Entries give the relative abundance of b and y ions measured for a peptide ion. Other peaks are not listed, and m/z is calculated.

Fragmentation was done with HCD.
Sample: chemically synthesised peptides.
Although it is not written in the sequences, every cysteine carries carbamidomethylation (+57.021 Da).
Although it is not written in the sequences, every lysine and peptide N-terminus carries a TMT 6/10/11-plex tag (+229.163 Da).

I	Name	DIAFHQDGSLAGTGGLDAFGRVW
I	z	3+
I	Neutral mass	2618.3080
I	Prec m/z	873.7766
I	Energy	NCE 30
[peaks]
205.097 (I=4) <y1>
304.166 (I=2) <y2>
345.197 (I=7) <b1>
407.226 (I=29) <b5++>
458.281 (I=5) <b2>
460.267 (I=2) <y3>
471.256 (I=51) <b6++>
517.288 (I=14) <y4>
528.769 (I=67) <b7++>
529.318 (I=8) <b3>
557.280 (I=49) <b8++>
600.796 (I=100) <b9++>
618.312 (I=2) <y12++>
653.831 (I=2) <y13++>
657.338 (I=52) <b10++>
664.357 (I=13) <y5>
676.387 (I=49) <b4>
692.857 (I=83) <b11++>
721.367 (I=30) <b12++>
735.394 (I=36) <y6>
771.891 (I=15) <b13++>
800.402 (I=10) <b14++>
813.446 (I=31) <b5>
828.913 (I=13) <b15++>
850.421 (I=20) <y7>
885.455 (I=6) <b16++>
903.942 (I=2) <y18++>
941.504 (I=2) <b6>
942.968 (I=15) <b17++>
963.505 (I=7) <y8>
972.472 (I=4) <y19++>
978.487 (I=7) <b18++>
1020.526 (I=14) <y9>
1052.021 (I=2) <b19++>
1056.531 (I=4) <b7>
1077.548 (I=32) <y10>
1080.532 (I=1) <b20++>
1113.553 (I=2) <b8>
1178.595 (I=17) <y11>
1200.585 (I=2) <b9>
1235.617 (I=62) <y12>
1306.654 (I=40) <y13>
1313.669 (I=1) <b10>
1384.706 (I=2) <b11>
1419.738 (I=11) <y14>
1506.770 (I=5) <y15>
1563.791 (I=8) <y16>
1678.818 (I=7) <y17>
1806.877 (I=2) <y18>

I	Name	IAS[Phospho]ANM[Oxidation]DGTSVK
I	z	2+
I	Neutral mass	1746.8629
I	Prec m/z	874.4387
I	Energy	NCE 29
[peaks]
343.254 (I=65) <b1>
376.276 (I=100) <y1>
414.291 (I=42) <b2>
475.344 (I=15) <y2>
562.376 (I=21) <y3>
663.424 (I=7) <y4>
720.445 (I=93) <y5>
766.370 (I=9) <b5>
835.472 (I=19) <y6>
1028.432 (I=9) <b7>
1096.551 (I=5) <y8>
1167.588 (I=14) <y9>
1372.602 (I=4) <b11>

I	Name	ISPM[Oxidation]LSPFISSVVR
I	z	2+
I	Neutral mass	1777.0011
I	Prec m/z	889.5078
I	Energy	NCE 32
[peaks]
175.119 (I=31) <y1>
274.187 (I=3) <y2>
343.254 (I=100) <b1>
373.256 (I=2) <y3>
430.286 (I=99) <b2>
460.288 (I=5) <y4>
527.339 (I=1) <b3>
547.320 (I=9) <y5>
660.404 (I=3) <y6>
674.374 (I=5) <b4>
674.868 (I=5) <y12++>
807.472 (I=4) <y7>
874.491 (I=26) <b6>
904.525 (I=33) <y8>
991.557 (I=23) <y9>
1104.641 (I=11) <y10>
1118.612 (I=4) <b8>
1231.696 (I=3) <b9>
1251.677 (I=2) <y11>
1318.728 (I=2) <b10>
1348.729 (I=21) <y12>
1405.760 (I=2) <b11>
1435.761 (I=21) <y13>
1504.828 (I=2) <b12>
1603.897 (I=4) <b13>

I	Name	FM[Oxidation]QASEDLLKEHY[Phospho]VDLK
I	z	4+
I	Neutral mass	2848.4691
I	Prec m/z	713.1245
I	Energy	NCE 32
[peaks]
376.276 (I=100) <y1>
489.360 (I=86) <y2>
523.953 (I=10) <y8+++>
524.274 (I=22) <b2>
542.276 (I=34) <y6++>
561.648 (I=13) <y9+++>
599.342 (I=77) <y10+++>
604.387 (I=85) <y3>
606.797 (I=11) <y7++>
635.338 (I=36) <b12+++>
637.685 (I=21) <y11+++>
652.333 (I=15) <b3>
680.699 (I=11) <y12+++>
703.455 (I=70) <y4>
716.348 (I=82) <b13+++>
723.370 (I=23) <b4>
749.370 (I=17) <b14+++>
785.426 (I=40) <y8++>
787.713 (I=27) <b15+++>
810.402 (I=22) <b5>
819.452 (I=28) <b10++>
841.968 (I=24) <y9++>
883.974 (I=39) <b11++>
946.485 (I=38) <y5>
1054.471 (I=33) <b7>

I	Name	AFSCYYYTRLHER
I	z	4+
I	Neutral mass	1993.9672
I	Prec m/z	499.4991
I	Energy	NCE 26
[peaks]
175.119 (I=4) <y1>
301.207 (I=5) <b1>
379.865 (I=6) <y8+++>
406.230 (I=10) <y6++>
434.219 (I=4) <y9+++>
441.220 (I=2) <y3>
448.276 (I=18) <b2>
487.563 (I=4) <y10+++>
487.762 (I=59) <y7++>
535.308 (I=17) <b3>
569.294 (I=100) <y8++>
650.825 (I=63) <y9++>
695.338 (I=24) <b4>
730.841 (I=9) <y10++>
774.357 (I=1) <y11++>
858.402 (I=9) <b5>

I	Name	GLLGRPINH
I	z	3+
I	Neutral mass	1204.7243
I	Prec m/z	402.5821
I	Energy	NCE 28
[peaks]
156.077 (I=37) <y1>
240.632 (I=2) <y4++>
270.120 (I=4) <y2>
287.192 (I=2) <b1>
363.745 (I=15) <b5++>
400.276 (I=13) <b2>
412.271 (I=2) <b6++>
468.813 (I=12) <b7++>
480.257 (I=6) <y4>
513.360 (I=7) <b3>
525.835 (I=100) <b8++>
570.381 (I=4) <b4>
693.379 (I=3) <y6>
806.463 (I=2) <y7>